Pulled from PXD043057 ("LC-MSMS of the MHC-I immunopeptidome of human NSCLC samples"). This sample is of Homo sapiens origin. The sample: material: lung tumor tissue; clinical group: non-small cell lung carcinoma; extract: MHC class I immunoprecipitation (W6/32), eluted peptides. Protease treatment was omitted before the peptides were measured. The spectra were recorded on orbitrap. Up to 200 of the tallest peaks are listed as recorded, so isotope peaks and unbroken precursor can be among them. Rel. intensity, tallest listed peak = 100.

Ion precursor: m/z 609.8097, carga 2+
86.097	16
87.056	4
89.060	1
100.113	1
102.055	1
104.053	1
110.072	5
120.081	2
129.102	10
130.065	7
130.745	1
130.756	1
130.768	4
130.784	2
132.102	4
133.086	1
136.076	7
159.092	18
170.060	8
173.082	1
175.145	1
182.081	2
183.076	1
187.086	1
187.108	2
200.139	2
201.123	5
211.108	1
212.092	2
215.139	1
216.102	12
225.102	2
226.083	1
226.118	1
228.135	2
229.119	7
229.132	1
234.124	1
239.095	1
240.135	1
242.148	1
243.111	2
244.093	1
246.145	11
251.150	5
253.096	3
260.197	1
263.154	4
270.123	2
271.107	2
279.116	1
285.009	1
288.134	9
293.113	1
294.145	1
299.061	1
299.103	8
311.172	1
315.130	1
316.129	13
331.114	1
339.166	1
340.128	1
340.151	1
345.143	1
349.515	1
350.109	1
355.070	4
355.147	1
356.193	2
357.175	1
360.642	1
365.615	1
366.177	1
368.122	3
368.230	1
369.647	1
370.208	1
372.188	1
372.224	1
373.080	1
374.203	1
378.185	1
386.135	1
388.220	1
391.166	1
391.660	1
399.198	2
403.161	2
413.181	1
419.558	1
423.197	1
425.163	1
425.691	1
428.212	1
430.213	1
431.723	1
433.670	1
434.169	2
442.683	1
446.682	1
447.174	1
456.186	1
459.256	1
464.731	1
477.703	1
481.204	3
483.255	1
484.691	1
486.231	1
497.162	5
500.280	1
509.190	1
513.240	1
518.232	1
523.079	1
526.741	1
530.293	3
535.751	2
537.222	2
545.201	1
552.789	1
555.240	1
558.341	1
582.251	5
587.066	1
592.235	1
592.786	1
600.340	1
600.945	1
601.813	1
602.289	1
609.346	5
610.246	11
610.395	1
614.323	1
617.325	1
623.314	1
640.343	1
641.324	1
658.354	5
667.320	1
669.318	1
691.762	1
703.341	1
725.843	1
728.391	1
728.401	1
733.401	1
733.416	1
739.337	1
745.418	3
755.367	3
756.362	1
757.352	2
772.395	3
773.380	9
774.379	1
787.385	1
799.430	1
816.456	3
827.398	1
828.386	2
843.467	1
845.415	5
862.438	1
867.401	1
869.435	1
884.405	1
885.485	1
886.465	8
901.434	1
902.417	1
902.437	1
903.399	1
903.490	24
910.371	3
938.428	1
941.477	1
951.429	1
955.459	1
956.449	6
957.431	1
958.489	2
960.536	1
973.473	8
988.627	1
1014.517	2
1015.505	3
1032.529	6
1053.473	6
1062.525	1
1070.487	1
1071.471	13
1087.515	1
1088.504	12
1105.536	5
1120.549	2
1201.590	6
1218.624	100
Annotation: 86.10 is imm(L/I); 87.06 is imm(N); 102.06 is imm(E); 132.10 is y1; 159.09 is imm(W); 228.14 is y2-H2O; 229.12 is y2-NH3; 246.15 is y2; 288.13 is a2; 316.13 is b2; 356.19 is y3-H2O; 357.18 is y3-NH3; 372.19 is internal TAAQ; 372.22 is internal AKTA; 374.20 is y3; 388.22 is internal SAKT; 403.16 is b3; 428.21 is y4-NH3; 456.19 is b4-H2O; 535.75 is b10-NH3 2+; 602.29 is b5; 617.33 is y6; 703.34 is b6; 728.39 is y7-NH3; 745.42 is y7; 757.35 is b7-NH3; 799.43 is y8-NH3; 816.46 is y8; 827.40 is b8-H2O; 828.39 is b8-NH3; 845.42 is b8; 885.49 is y9-H2O; 886.47 is y9-NH3; 903.49 is y9; 955.46 is b9-H2O; 956.45 is b9-NH3; 973.47 is b9; 1014.52 is y10-H2O; 1015.51 is y10-NH3; 1032.53 is y10; 1070.49 is b10-NH3; 1087.52 is b10
Peptide call: WESAKTAAQNL (99%)
Formula: C53H83N15O18 | Theoretical neutral mass: 1217.6041 Da | Bond coverage: 9 of 10 | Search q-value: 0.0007 | Protein: Apolipoprotein C-II (APOC2, P02655) | Location: 48-58 | Neutral mass: 1217.605 Da